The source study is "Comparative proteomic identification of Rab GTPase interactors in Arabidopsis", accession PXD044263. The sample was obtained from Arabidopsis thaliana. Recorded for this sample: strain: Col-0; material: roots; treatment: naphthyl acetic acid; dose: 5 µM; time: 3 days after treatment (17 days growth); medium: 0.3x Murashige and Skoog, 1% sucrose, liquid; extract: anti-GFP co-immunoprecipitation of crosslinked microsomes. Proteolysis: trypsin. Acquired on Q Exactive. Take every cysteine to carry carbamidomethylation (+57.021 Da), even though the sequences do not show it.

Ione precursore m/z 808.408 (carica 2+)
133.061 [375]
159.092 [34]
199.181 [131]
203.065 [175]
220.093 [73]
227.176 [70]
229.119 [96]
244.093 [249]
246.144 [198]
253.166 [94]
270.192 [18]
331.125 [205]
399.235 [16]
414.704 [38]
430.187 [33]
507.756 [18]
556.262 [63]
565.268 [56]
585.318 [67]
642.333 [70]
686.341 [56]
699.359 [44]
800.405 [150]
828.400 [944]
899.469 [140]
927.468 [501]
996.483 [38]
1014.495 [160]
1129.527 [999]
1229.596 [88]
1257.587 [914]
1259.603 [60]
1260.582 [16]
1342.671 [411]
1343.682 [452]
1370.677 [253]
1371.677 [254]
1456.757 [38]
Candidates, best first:
  IREWGGEVSDQLLN - confident, 99%
PTMs: none
Bond coverage: 12 of 13
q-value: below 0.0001
Residues whose order the peaks leave open: I1-R2
Peaks accounted for: 133.06 y1 | 246.14 y2 | 270.19 b2 | 399.24 b3 | 585.32 b4 | 642.33 b5 | 699.36 b6 | 828.40 b7 | 414.70 b7++ | 927.47 b8 | 1014.50 b9 | 507.76 b9++ | 1129.53 b10 | 565.27 b10++ | 1257.59 b11 | 1370.68 b12 | 229.12 y2-NH3 | 253.17 b2-NH3 | 996.48 b9-H2O | 556.26 b10-H2O++ | 800.41 a7 | 899.47 a8 | 1229.60 a11 | 1342.67 a12 | 199.18 LL-CO internal | 203.07 SD internal | 227.18 LL internal | 244.09 DQ internal | 331.13 SDQ internal | 159.09 immonium W | 1343.68 a12 isotope | 1371.68 b12 isotope